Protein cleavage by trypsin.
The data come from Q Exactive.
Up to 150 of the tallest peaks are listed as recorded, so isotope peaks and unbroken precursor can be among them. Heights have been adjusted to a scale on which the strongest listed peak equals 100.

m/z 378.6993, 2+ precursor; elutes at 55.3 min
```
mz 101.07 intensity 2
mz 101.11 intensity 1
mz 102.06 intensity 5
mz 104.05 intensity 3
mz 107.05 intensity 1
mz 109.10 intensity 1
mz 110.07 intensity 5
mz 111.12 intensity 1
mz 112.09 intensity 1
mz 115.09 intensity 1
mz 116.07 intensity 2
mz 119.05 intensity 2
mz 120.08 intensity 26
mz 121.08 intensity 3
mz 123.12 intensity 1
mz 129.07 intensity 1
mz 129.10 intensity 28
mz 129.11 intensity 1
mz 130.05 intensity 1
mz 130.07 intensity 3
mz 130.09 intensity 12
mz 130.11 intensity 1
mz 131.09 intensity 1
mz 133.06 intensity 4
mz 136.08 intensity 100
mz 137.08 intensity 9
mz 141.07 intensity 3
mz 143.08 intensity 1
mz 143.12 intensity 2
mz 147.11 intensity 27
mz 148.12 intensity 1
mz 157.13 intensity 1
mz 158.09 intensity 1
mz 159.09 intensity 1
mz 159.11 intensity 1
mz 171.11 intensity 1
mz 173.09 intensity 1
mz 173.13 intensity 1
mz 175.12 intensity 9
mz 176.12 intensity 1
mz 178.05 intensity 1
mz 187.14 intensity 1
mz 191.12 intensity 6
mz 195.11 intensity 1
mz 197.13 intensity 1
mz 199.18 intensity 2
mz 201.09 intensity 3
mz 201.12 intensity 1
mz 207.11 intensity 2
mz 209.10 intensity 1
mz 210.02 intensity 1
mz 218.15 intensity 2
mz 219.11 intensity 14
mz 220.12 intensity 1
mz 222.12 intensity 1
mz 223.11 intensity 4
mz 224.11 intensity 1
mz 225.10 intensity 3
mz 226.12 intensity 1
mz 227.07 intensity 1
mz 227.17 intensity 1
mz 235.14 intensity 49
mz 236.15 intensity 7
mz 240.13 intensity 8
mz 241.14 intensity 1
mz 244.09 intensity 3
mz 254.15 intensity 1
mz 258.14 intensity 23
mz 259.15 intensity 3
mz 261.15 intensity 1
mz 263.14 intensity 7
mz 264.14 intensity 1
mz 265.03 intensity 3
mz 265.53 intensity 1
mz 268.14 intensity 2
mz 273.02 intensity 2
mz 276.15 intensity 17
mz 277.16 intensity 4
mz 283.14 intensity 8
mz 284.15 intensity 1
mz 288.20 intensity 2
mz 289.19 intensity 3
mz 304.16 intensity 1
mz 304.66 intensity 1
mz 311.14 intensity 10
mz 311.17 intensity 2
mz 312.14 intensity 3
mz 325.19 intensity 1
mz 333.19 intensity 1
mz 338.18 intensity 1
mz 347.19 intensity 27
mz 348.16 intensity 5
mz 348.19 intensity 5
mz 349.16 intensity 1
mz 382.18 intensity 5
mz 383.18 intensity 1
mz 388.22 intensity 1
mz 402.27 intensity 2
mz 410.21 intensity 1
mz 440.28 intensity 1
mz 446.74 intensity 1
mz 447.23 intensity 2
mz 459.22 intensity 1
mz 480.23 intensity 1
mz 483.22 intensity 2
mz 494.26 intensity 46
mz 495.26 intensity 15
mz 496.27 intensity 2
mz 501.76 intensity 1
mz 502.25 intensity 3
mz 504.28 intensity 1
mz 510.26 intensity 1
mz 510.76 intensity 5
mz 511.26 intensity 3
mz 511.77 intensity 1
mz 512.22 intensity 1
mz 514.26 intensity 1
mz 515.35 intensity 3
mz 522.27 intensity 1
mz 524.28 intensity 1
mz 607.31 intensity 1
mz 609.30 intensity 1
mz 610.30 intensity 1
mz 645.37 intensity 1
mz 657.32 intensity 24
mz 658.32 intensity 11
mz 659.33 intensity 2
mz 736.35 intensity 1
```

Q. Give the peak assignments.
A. 147.11: y1; 276.15: y2; 347.19: y3; 129.10: y1-H2O; 130.09: y1-NH3; 258.14: y2-H2O; 283.14: a3; 101.07: Imm-Q; 101.11: Imm-K; 102.06: Imm-E; 131.09: y1-NH3 isotope; 148.12: y1 isotope; 259.15: y2-H2O isotope; 277.16: y2 isotope; 284.15: a3 isotope

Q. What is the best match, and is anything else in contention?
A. (-17.03)-QAQVAEK
Posterior probability: 0.90